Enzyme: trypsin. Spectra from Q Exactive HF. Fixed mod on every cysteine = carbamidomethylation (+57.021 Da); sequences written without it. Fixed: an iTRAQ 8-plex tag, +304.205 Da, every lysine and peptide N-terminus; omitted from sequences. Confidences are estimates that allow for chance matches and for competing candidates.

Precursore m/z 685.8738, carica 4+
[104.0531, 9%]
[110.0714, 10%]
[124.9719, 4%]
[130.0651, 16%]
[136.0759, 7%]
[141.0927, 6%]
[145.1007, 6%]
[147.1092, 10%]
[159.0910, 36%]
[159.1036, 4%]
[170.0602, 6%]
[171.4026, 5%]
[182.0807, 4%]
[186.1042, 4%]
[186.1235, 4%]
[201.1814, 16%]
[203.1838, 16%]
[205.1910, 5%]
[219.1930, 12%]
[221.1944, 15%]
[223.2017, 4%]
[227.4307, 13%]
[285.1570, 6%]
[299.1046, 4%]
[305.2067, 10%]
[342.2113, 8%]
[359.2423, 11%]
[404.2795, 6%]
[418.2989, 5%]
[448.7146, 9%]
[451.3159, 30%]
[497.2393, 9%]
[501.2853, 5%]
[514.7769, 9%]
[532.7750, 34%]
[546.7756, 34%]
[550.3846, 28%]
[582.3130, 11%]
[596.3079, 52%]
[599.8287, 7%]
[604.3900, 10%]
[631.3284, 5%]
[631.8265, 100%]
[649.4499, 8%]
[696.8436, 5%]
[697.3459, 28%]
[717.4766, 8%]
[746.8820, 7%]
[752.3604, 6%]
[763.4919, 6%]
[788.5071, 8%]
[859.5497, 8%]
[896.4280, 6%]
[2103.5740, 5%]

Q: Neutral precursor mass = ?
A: Mass (neutral) 2739.466 Da, computed as (m/z − 1.00728) × 4.

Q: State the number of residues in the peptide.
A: Residues: 19.

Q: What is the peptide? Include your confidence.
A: YM(ox)HSGPVVAMVWEGLNVVK (99%)

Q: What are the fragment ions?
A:
451.3159: y1
550.3846: y2
649.4499: y3
763.4919: y4
752.3604: b3
896.4280: b5
448.7146: b5 2+
497.2393: b6 2+
546.7756: b7 2+
596.3079: b8 2+
631.8265: b9 2+
697.3459: b10 2+
746.8820: b11 2+
859.5497: y5-NH3
285.1570: internal GLN
104.0531: Imm-M
110.0714: Imm-H
136.0759: Imm-Y
159.0910: Imm-W

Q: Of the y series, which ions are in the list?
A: y1, y2, y3 and y4.

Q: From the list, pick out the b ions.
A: b3, b5, b6, b7, b8, b9, b10 and b11.